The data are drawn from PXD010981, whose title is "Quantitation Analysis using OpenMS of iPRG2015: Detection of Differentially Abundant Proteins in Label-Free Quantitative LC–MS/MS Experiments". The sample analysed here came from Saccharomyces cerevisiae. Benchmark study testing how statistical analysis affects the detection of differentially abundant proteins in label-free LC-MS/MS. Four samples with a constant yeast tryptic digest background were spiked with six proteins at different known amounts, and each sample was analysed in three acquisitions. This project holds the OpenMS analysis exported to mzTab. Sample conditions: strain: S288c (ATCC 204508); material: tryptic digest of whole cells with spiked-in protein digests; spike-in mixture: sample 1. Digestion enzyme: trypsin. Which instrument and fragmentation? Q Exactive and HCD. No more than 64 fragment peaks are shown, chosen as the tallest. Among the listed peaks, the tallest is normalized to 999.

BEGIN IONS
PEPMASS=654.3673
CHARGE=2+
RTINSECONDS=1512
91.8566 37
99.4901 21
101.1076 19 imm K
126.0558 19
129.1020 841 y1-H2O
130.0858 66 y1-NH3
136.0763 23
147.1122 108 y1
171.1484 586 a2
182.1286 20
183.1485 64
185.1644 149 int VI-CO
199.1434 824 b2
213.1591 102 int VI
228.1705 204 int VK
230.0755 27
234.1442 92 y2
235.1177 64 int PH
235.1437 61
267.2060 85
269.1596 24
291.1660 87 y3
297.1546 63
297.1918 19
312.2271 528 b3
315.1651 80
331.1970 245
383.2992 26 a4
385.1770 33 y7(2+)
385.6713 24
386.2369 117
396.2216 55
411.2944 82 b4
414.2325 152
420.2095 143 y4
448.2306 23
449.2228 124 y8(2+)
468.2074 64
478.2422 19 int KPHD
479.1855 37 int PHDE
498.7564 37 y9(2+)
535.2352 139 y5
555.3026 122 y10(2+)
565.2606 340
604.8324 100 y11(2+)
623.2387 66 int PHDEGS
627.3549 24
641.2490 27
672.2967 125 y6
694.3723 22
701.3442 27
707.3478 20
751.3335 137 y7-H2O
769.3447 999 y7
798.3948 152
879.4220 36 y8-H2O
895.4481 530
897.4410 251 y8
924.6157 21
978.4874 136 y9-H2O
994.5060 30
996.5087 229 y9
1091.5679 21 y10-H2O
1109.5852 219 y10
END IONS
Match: VVIVKPHDEGSK
Match probability: 99%
Elemental formula: C58H98N16O18
Theoretical neutral mass: 1306.7245 Da
Error: -3.4 ppm
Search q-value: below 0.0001
Neutral mass: 1306.720 Da
Probably co-isolated: KADVPPPSADPSK (2+, m/z 654.84): 315.1651 b3 | 331.1970 y3 | 414.2325 b4 | 701.3442 y7 | 798.3948 y8 | 895.4481 y9